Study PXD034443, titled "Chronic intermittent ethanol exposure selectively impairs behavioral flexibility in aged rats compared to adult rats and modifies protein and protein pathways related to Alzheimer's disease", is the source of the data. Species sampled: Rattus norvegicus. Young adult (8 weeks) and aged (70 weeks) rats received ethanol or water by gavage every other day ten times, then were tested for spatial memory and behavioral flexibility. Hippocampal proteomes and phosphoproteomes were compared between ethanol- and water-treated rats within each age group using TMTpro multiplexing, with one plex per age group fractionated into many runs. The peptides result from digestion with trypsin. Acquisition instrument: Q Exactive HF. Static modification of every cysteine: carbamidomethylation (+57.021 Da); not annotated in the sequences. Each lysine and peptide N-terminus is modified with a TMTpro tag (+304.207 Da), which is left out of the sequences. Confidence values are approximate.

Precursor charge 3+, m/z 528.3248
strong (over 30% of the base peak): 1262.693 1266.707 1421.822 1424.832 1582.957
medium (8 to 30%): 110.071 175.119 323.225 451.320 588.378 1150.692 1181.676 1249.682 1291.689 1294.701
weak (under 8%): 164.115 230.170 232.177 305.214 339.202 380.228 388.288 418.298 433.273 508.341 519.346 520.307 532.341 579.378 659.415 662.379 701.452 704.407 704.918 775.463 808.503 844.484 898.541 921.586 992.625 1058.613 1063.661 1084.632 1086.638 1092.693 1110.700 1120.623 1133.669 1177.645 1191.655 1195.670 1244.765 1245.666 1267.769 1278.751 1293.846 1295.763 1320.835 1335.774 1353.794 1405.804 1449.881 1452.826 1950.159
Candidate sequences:
1. QSAAGTKRR, 90%
Formula: C54[13C]14H121N19[15N]4O19; Calculated mass: 1581.9560 Da; Mass error: -2.2 ppm; Matched intensity: 21%; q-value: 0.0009; Organism: Rattus norvegicus; Measured neutral mass: 1581.953 Da; Order not fixed by the main ion series: G5-R8
Annotation:
175.119 → y1
305.214 → tag ion
433.273 → b1
520.307 → b2
532.341 → y7 2+
662.379 → b4
704.918 → b8 2+
921.586 → y5
992.625 → y6
1063.661 → y7
1133.669 → y8-NH3
1150.692 → y8
1582.957 → prec